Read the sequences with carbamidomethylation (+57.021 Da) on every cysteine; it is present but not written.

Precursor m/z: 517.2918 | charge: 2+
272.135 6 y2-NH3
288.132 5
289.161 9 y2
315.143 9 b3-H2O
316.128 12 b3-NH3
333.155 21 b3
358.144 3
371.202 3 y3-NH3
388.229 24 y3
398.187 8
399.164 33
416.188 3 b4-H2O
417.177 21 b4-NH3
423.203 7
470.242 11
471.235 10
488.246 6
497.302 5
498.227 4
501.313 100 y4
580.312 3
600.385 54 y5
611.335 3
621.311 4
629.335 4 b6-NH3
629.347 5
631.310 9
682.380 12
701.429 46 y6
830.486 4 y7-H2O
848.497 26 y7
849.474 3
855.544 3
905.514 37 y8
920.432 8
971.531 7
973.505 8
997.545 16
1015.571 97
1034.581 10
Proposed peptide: QGFTVLVNR
Reliability: 0.99
Modified residues: none; Chemical formula: C46H76N14O13; Calculated monoisotopic mass: 1032.5716 Da; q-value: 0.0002; Protein's organism: Caulobacter vibrioides; Observed mass: 1032.569 Da; Order not fixed by the main ion series: N8-R9

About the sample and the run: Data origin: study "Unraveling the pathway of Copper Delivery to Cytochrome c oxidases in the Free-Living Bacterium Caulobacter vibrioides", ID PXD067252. The analysed material came from Caulobacter vibrioides NA1000. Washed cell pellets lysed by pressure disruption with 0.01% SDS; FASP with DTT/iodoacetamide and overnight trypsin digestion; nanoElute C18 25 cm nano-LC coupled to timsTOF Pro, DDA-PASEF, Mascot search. The sample: strain: NA1000; material: whole cells. The protease used was trypsin. Instrument: timsTOF Pro.